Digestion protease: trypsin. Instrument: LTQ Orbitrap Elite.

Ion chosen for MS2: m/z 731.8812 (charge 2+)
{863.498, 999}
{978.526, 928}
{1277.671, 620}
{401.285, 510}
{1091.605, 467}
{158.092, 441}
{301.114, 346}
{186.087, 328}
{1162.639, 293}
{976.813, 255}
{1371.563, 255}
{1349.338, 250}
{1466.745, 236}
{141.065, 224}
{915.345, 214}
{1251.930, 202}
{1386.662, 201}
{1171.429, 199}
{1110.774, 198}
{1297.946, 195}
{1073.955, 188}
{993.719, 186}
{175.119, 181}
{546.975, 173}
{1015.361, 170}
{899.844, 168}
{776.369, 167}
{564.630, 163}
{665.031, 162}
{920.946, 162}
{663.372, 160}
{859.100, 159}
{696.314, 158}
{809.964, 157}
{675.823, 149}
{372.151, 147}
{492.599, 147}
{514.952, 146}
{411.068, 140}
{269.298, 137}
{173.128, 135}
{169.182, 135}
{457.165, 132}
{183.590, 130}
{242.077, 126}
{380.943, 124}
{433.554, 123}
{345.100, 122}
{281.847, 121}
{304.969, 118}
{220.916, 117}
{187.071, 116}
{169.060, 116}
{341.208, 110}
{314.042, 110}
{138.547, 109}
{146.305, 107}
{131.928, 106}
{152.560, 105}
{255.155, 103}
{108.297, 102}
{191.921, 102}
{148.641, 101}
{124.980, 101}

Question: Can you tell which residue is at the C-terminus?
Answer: Arginine, R.

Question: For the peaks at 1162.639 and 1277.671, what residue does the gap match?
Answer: Peak-to-peak difference 115.032; matches aspartate (D), residue mass 115.027.

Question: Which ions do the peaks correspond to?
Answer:
m/z 175.119: y1 +R
m/z 401.285: y3 +LI
m/z 863.498: y7
m/z 978.526: y8 +D
m/z 1091.605: y9 +L
m/z 1162.639: y10 +A
m/z 1277.671: y11 +D
m/z 186.087: b2 +NA
m/z 301.114: b3 +D
m/z 372.151: b4 +A
m/z 169.060: b2-NH3
m/z 158.092: a2
m/z 187.071: AD internal

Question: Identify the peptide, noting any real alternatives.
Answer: NADALDSLFDLIR - 99%